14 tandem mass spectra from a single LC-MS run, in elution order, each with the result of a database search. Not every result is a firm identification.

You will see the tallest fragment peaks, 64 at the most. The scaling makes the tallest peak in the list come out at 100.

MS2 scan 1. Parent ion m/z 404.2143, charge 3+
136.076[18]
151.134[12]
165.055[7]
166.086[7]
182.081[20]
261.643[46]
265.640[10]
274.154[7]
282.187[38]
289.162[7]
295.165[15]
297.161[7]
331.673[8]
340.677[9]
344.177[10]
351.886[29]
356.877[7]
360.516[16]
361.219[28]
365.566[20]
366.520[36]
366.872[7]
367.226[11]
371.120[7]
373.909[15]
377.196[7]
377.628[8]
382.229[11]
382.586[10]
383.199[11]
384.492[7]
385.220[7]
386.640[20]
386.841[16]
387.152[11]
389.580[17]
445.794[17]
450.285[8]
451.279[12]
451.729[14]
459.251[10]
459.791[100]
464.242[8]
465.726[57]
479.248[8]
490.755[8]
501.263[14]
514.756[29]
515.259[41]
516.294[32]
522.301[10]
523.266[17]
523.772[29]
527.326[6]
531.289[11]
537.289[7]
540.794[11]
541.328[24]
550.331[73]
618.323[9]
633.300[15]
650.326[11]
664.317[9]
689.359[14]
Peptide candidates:
1. HRLDASENRL (confidence 90%)
Labelled peaks:
y4: 531.289
y5: 618.323
y6: 689.359
y9^2: 537.289
b4^2: 261.643
b5^2: 297.161
b6^2: 340.677
y3-NH3: 385.220
b6-H2O^2: 331.673

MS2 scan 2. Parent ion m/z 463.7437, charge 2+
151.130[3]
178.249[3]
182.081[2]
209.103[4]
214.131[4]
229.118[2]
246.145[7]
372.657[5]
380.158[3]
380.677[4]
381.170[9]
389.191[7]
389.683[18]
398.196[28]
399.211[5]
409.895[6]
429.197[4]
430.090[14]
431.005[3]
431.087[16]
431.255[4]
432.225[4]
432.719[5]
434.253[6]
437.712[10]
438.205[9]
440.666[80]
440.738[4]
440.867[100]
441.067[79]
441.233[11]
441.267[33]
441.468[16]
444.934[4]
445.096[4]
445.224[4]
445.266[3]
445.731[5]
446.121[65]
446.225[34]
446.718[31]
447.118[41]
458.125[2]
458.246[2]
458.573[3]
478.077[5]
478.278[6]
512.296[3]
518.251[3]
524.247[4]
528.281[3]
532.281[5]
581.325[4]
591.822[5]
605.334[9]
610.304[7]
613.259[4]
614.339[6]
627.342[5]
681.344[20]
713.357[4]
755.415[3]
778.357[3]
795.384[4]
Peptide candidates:
1. GRQGPNANL (confidence 90%)
Labelled peaks:
y2: 246.145
y5: 528.281
y7: 713.357
b2: 214.131
b4: 399.211
b6: 610.304
b7: 681.344
b8: 795.384
b8^2: 398.196
y2-NH3: 229.118
b8-NH3: 778.357
b8-H2O^2: 389.191
b8-NH3^2: 389.683

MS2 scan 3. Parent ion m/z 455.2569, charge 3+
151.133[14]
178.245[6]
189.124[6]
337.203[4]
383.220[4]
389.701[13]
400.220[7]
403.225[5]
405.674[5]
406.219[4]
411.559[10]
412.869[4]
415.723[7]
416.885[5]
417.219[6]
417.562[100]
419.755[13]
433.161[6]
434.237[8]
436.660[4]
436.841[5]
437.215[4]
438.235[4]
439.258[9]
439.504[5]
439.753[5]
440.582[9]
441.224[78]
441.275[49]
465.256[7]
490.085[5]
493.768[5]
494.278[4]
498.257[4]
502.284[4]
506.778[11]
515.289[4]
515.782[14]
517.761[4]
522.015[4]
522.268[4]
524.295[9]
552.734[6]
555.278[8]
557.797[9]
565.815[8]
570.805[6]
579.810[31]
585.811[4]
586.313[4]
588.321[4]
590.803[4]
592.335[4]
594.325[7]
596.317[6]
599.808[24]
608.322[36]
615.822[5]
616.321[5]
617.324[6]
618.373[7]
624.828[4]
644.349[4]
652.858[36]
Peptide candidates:
1. RRYQSRVTQGL (confidence 90%)
Labelled peaks:
y2: 189.124
y6^2: 337.203
y10^3: 403.225
b8^2: 524.295
b9^2: 588.321
y4-H2O: 400.220
y9-NH3^2: 517.761
b4-H2O: 586.313
b6-NH3^2: 415.723
b7-NH3^2: 465.256
b8-H2O^2: 515.289
b8-NH3^2: 515.782
b9-NH3^2: 579.810
b10-NH3^2: 608.322

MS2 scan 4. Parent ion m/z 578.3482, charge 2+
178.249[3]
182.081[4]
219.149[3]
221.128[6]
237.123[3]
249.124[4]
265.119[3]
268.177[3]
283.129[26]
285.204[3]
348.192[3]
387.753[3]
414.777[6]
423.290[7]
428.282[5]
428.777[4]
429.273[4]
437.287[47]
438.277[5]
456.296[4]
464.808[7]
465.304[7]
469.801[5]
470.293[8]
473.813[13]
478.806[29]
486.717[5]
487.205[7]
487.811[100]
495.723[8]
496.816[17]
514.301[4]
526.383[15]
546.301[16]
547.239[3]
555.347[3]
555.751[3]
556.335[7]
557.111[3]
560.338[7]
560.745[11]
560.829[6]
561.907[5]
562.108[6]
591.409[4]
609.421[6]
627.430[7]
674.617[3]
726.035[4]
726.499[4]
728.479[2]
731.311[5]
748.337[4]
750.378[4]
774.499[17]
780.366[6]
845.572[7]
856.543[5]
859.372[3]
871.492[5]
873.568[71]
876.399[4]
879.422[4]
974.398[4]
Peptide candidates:
1. KRLKTFVTY (confidence 99%)
Labelled peaks:
y1: 182.081
y2: 283.129
y7: 871.492
y8^2: 514.301
b2: 285.204
b4: 526.383
b5: 627.430
b6: 774.499
b6^2: 387.753
b7: 873.568
b7^2: 437.287
b8^2: 487.811
y2-H2O: 265.119
b2-NH3: 268.177
b5-H2O: 609.421
b7-NH3: 856.543
b7-H2O^2: 428.282
b7-NH3^2: 428.777
b8-H2O^2: 478.806
a7: 845.572
internal-TF-CO: 221.128
internal-TF: 249.124
internal-TFV: 348.192

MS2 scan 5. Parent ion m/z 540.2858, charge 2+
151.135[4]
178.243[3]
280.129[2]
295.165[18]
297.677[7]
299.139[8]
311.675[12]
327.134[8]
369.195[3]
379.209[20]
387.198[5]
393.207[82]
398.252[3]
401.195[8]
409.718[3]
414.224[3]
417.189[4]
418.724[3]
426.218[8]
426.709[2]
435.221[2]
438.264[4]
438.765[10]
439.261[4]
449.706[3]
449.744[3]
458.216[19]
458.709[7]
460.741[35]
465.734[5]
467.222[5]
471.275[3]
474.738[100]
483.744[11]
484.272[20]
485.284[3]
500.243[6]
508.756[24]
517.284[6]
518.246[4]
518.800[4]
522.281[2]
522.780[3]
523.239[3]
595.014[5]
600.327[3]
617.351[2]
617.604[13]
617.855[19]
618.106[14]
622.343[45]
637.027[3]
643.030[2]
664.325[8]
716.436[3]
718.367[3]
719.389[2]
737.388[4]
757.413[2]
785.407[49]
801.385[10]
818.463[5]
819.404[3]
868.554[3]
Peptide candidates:
1. GRIASHYYI (confidence 99%)
Labelled peaks:
y2: 295.165
b4: 398.252
b5: 485.284
b6: 622.343
b6^2: 311.675
b7: 785.407
b7^2: 393.207
b8^2: 474.738
b8-H2O^2: 465.734
a7: 757.413
internal-YY-CO: 299.139
internal-YY: 327.134

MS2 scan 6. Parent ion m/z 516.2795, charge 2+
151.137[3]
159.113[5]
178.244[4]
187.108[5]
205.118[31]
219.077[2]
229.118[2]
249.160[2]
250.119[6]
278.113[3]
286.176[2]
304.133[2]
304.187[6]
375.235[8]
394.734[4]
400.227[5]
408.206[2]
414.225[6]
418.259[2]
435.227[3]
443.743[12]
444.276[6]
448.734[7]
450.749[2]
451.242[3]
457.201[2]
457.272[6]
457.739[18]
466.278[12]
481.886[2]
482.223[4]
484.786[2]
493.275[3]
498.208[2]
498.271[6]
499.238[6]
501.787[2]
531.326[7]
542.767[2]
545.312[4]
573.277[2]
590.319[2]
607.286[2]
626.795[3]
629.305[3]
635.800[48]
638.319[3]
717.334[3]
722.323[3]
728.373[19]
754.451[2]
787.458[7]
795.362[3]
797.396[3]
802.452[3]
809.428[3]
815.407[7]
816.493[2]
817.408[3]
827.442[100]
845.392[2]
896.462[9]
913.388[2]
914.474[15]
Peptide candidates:
1. YLHSQVVSV (confidence 95%)
Labelled peaks:
y2: 205.118
y3: 304.187
b5: 629.305
b6: 728.373
b7: 827.442
b7^2: 414.225
b8: 914.474
b8^2: 457.739
y2-H2O: 187.108
y3-H2O: 286.176
b7-H2O: 809.428
b8-H2O: 896.462
b8-H2O^2: 448.734
a2: 249.160

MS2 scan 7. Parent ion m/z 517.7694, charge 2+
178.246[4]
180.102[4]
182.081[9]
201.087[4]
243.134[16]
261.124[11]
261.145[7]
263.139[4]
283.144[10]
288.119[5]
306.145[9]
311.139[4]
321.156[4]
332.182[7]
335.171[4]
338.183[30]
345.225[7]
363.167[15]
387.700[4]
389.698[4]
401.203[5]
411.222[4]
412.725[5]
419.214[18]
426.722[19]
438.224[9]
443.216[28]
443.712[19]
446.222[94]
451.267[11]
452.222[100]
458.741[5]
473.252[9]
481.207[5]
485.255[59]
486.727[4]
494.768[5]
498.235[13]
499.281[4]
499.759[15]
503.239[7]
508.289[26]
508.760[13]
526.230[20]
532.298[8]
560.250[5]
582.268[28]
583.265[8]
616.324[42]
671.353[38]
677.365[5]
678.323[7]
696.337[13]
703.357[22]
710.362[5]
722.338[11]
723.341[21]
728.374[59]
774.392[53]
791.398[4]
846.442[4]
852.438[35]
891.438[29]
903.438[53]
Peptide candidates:
1. SRMQLSAEL (confidence 99%)
Labelled peaks:
y2: 261.145
y3: 332.182
y4: 419.214
y5: 532.298
y7: 791.398
b4: 503.239
b5: 616.324
b6: 703.357
b7: 774.392
b7^2: 387.700
b8: 903.438
b8^2: 452.222
y2-H2O: 243.134
y4-H2O: 401.203
b8-H2O^2: 443.216
b8-NH3^2: 443.712
prec-H2O^2: 508.760
internal-SAE: 288.119
Likely also present: AAYGYGIRY [z=2] - y1 182.081, b3 306.145, y2 338.183, b4 363.167, y3 451.267, y4 508.289, b5 526.230, y5 671.353, b7 696.337, y6 728.374, b8 852.438, y7 891.438

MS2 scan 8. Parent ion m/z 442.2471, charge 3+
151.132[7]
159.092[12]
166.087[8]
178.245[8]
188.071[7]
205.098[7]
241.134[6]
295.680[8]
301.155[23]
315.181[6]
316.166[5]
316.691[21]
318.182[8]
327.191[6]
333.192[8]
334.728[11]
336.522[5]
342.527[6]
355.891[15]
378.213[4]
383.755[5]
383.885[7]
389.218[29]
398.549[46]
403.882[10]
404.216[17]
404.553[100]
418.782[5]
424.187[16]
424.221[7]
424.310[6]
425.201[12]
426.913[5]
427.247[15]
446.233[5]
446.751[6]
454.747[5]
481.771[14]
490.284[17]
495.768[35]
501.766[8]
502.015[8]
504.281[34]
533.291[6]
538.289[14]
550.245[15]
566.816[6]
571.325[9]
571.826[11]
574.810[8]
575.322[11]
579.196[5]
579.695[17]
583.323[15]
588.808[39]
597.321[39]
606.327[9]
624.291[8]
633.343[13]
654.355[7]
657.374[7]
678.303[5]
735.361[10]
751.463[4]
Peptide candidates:
1. RRYREFVWL (confidence 98%)
Labelled peaks:
y2: 318.182
b4^2: 316.691
b6^2: 454.747
b7^2: 504.281
b8^2: 597.321
b6-NH3^2: 446.233
b7-NH3^2: 495.768
b8-NH3^2: 588.808
imm. W: 159.092

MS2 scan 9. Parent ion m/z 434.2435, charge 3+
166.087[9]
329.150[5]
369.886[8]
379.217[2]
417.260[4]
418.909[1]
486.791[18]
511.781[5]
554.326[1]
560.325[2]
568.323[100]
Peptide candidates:
1. RRKDGVFLYF (confidence 60%)
2. something unlisted (confidence 40%)
Labelled peaks:
y1: 166.087
y2: 329.150
b8^2: 486.791
b9^2: 568.323

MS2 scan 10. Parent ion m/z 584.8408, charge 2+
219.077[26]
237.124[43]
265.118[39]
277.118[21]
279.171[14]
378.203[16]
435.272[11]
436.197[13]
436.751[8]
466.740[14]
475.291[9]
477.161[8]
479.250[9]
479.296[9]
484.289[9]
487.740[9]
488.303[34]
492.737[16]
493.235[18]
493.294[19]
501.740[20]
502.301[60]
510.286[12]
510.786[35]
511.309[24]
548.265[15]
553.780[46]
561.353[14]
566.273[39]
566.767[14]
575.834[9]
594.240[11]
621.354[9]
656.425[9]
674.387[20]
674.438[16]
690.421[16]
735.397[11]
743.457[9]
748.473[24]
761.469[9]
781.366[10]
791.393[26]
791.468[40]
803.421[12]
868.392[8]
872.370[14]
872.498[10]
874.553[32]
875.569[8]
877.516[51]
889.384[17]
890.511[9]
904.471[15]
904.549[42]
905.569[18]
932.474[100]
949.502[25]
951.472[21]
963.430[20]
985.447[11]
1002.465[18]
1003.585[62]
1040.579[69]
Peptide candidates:
1. KYESIRLLF (confidence 99%)
Labelled peaks:
y2: 279.171
y6: 748.473
y7: 877.516
y8: 1040.579
b7: 890.511
b8^2: 502.301
b7-H2O: 872.498
b7-H2O^2: 436.751
b8-H2O^2: 493.294
prec-H2O^2: 575.834
Likely also present: TYITSKPIVF [z=2] - b2 265.118, b3 378.203, y4 475.291, b4 479.250, y6 690.421, y7 791.468, y8 904.549, b9 1003.585

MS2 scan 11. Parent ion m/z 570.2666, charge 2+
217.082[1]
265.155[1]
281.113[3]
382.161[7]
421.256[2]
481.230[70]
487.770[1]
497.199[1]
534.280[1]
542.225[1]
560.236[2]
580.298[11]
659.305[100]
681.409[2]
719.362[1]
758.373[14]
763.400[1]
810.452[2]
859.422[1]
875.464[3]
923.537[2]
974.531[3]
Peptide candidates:
1. AEPDFVVTDF (confidence 90%)
Labelled peaks:
y2: 281.113
y3: 382.161
y4: 481.230
y5: 580.298
b5: 560.236
b6: 659.305
b7: 758.373
b8: 859.422
b5-H2O: 542.225
Likely also present: SEIELFRVF [z=2] - b2 217.082, y2 265.155, y3 421.256, y5 681.409, b6 719.362, y6 810.452, b7 875.464, y7 923.537, b8 974.531

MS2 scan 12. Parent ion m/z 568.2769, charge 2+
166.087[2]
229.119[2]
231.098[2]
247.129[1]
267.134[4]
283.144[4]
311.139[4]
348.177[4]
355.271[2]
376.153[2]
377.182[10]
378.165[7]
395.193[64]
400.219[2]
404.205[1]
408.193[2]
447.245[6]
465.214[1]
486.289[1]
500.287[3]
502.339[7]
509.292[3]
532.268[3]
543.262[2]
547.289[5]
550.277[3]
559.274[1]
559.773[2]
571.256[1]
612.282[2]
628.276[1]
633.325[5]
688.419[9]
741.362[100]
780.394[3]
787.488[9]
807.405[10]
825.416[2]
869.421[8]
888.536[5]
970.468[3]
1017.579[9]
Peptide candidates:
1. FYPYGLQTF (confidence 99%)
Labelled peaks:
y1: 166.087
y2: 267.134
y3: 395.193
y7: 825.416
b2: 311.139
b3: 408.193
b4: 571.256
b5: 628.276
b6: 741.362
b7: 869.421
b8: 970.468
y3-H2O: 377.182
y3-NH3: 378.165
y5-H2O: 547.289
y7-H2O: 807.405
a2: 283.144
a4: 543.262
prec-H2O^2: 559.274
internal-GLQT: 400.219
prec-H2O^2 M+1: 559.773

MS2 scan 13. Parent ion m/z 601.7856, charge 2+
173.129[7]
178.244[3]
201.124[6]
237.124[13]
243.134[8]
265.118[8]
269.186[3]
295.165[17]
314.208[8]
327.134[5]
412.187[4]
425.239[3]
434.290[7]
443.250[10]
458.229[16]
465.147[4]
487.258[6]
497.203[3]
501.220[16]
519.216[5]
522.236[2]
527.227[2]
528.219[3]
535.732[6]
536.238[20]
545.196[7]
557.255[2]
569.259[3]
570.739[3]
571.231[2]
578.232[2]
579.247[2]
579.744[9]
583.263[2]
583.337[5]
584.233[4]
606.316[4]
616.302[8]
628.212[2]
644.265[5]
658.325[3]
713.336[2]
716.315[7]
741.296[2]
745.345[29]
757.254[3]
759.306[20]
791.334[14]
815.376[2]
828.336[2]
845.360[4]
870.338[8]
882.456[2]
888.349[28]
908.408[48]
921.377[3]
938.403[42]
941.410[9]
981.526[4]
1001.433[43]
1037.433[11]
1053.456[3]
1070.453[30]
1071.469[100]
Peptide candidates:
1. MLLEEEYYL (confidence 99%)
Labelled peaks:
y2: 295.165
y3: 458.229
y5: 716.315
y6: 845.360
b4: 487.258
b5: 616.302
b6: 745.345
b7: 908.408
b8: 1071.469
y4-H2O: 569.259
b8-H2O: 1053.456
internal-LEEE: 501.220

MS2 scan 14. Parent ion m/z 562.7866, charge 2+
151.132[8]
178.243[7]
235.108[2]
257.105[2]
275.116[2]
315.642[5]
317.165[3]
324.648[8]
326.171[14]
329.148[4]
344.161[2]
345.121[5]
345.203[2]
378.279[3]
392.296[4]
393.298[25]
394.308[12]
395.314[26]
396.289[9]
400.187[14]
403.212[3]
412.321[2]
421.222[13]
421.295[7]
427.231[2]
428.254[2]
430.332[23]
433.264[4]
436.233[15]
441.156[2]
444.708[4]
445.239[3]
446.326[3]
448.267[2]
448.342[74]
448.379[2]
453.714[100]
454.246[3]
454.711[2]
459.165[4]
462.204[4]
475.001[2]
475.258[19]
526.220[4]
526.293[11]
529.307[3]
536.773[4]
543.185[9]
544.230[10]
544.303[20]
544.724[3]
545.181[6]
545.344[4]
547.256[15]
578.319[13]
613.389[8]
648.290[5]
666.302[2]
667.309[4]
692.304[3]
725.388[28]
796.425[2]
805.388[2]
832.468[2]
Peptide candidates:
1. SYTLLFAYF (confidence 90%)
Labelled peaks:
y2: 329.148
y3: 400.187
y4: 547.256
b5: 578.319
b6: 725.388
b7: 796.425

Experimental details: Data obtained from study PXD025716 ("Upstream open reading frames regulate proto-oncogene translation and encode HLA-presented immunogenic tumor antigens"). Species: Homo sapiens. HLA class I immunoaffinity purification with pan-HLA antibody W6/32 from CD34-enriched progenitor cells; peptides separated on 25 cm PepMap nano-LC column, 90 min gradient, Orbitrap Fusion Lumos, data-dependent top-speed CID, m/z 400–650. Sample conditions: material: CD34-enriched hematopoietic progenitor cells from mobilized blood; clinical group: benign (no hematological malignancy); extract: HLA class I peptides (W6/32 immunoaffinity); method: nano-LC-MS/MS, Orbitrap Fusion Lumos, CID, positive. Digestion enzyme: none used. Ions fragmented via CID.